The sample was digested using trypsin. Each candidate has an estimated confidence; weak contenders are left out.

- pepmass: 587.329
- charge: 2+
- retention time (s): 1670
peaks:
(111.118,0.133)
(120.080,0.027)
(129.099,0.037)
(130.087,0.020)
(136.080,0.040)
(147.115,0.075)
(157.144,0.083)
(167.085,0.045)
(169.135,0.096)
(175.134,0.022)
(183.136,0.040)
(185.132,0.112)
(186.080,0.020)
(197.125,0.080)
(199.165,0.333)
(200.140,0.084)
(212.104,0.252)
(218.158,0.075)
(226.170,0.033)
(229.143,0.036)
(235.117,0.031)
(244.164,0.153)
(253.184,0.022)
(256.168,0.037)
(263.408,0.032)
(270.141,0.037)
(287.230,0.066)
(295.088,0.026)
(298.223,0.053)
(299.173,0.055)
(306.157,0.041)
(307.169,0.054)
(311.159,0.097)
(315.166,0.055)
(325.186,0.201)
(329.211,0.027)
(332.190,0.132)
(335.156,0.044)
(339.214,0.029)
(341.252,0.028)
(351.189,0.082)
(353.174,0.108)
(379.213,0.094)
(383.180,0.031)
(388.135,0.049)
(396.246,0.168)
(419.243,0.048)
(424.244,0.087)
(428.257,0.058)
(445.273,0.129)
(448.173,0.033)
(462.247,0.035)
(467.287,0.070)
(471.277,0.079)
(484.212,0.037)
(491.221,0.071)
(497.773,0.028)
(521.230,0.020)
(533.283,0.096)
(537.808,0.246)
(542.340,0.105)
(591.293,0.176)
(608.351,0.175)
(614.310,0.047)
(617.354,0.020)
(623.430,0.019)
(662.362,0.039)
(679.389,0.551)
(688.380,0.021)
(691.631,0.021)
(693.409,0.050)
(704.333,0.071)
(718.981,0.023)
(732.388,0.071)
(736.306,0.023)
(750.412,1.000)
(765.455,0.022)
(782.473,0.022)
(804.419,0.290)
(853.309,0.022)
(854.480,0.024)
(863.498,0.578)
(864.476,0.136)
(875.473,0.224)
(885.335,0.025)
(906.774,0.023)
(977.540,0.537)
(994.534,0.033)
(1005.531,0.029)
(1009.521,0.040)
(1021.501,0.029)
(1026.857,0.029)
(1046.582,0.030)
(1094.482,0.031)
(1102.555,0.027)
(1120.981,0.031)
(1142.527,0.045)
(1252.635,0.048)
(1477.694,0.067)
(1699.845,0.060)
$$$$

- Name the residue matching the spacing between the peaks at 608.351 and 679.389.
  The gap is 71.038, which matches alanine (A), residue mass 71.037.

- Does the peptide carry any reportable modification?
  None to report.

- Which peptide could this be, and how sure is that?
  VPNLAAYLNAK
ID confidence: very high, 99%
Close rivals: none

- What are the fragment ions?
  130.087 = y1-NH3 | 147.115 = y1 | 169.135 = a2 | 197.125 = b2 | 200.140 = y2-H2O | 212.104 = internal PN | 299.173 = internal NLA | 315.166 = y3-NH3 | 325.186 = internal PNL | 332.190 = y3 | 428.257 = y4-NH3 | 445.273 = y4 | 537.808 = y10 2+ | 608.351 = y5 | 662.362 = y6-NH3 | 679.389 = y6 | 750.412 = y7 | 863.498 = y8 | 977.540 = y9

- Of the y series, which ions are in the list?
  y1, y3, y4, y5, y6, y7, y8, y9 and y10.

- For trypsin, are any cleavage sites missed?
  None present.